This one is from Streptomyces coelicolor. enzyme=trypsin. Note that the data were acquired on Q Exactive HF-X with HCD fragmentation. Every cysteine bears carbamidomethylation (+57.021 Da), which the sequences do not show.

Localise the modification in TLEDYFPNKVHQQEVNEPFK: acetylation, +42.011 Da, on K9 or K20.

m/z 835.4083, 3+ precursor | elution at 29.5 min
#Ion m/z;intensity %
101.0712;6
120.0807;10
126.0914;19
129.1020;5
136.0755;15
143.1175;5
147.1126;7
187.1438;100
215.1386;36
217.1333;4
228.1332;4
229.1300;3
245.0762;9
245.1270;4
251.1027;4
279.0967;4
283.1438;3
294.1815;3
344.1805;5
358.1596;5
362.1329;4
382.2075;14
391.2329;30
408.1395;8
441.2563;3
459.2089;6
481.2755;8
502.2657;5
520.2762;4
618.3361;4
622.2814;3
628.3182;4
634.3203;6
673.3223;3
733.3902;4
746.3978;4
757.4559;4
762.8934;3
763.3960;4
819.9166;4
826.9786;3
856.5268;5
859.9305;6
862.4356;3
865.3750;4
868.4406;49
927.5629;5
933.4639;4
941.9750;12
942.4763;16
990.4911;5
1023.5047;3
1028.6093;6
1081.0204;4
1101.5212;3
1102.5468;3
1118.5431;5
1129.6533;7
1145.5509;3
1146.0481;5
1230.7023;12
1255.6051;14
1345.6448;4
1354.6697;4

The site turns out to be K9: TLEDYFPNK(+42.01)VHQQEVNEPFK. Looking at y1 at 147.1126, y3 at 391.2329 and y10 at 1255.6051, the match is with K9, not with K20.

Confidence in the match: high, 99%
Peak identities:
| m/z | ion |
|---|---|
| 101.0712 | imm(Q) |
| 120.0807 | imm(F) |
| 126.0914 | imm(K(ac)-NH3) |
| 129.1020 | y1-H2O |
| 136.0755 | imm(Y) |
| 143.1175 | imm(K(ac)) |
| 147.1126 | y1 |
| 187.1438 | a2 |
| 215.1386 | b2 |
| 217.1333 | int(FP-CO) |
| 245.0762 | int(ED) |
| 245.1270 | int(FP) |
| 251.1027 | int(DY-CO) |
| 279.0967 | int(DY) |
| 294.1815 | y2 |
| 344.1805 | b3 |
| 358.1596 | int(LED) |
| 382.2075 | int(PNK(+42.01)) |
| 391.2329 | y3 |
| 408.1395 | int(EDY) |
| 459.2089 | b4 |
| 481.2755 | int(PNK(+42.01)V) |
| 502.2657 | y4-H2O |
| 520.2762 | y4 |
| 618.3361 | int(PNK(+42.01)VH) |
| 634.3203 | y5 |
| 733.3902 | y6 |
| 746.3978 | int(PNK(+42.01)VHQ) |
| 762.8934 | y12^2 |
| 763.3960 | y12^2 M+1 |
| 819.9166 | y13^2 |
| 859.9305 | y14-NH3^2 |
| 862.4356 | y7 |
| 868.4406 | y14^2 |
| 933.4639 | y15-NH3^2 |
| 941.9750 | y15^2 |
| 942.4763 | y15^2 M+1 |
| 990.4911 | y8 |
| 1023.5047 | y16^2 |
| 1081.0204 | y17^2 |
| 1101.5212 | y9-NH3 |
| 1118.5431 | y9 |
| 1145.5509 | y18^2 |
| 1146.0481 | y18^2 M+1 |
| 1255.6051 | y10 |
| 1354.6697 | y11 |